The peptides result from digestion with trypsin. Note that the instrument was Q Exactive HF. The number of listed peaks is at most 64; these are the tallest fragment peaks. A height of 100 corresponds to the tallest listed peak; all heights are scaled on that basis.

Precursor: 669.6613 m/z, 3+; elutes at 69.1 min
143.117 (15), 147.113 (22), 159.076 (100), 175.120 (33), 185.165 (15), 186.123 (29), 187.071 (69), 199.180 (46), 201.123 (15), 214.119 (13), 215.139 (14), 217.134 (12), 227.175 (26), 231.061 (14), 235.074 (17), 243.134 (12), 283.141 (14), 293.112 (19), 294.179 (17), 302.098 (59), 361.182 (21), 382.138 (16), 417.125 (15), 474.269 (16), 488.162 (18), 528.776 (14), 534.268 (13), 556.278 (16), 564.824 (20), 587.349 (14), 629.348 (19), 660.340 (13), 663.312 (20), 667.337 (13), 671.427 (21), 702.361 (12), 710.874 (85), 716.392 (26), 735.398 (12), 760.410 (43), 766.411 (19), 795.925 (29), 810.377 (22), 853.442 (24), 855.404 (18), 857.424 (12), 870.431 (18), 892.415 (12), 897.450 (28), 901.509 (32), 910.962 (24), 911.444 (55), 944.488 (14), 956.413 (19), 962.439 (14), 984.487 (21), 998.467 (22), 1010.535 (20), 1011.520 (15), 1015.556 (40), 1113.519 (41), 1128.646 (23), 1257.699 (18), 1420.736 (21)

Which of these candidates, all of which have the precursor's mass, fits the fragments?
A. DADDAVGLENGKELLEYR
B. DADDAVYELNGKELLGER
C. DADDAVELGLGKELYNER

B - DADDAVYELNGKELLGER.

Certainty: 0.99
Ions assigned:
m/z 159.076: a2
m/z 175.120: y1
m/z 186.123: internal-GK
m/z 187.071: b2
m/z 199.180: internal-LL-CO
m/z 215.139: internal-EL-CO
m/z 227.175: internal-LL
m/z 231.061: internal-DD
m/z 243.134: internal-EL
m/z 293.112: internal-YE
m/z 294.179: y5++
m/z 302.098: b3
m/z 361.182: y3
m/z 417.125: b4
m/z 474.269: y4
m/z 488.162: b5
m/z 564.824: y10++
m/z 587.349: y5
m/z 629.348: y11++
m/z 702.361: y12-NH3++
m/z 710.874: y12++
m/z 716.392: y6
m/z 760.410: y13++
m/z 795.925: y14++
m/z 853.442: y15++
m/z 901.509: y8
m/z 910.962: y16++
m/z 1015.556: y9
m/z 1128.646: y10
m/z 1257.699: y11
m/z 1420.736: y12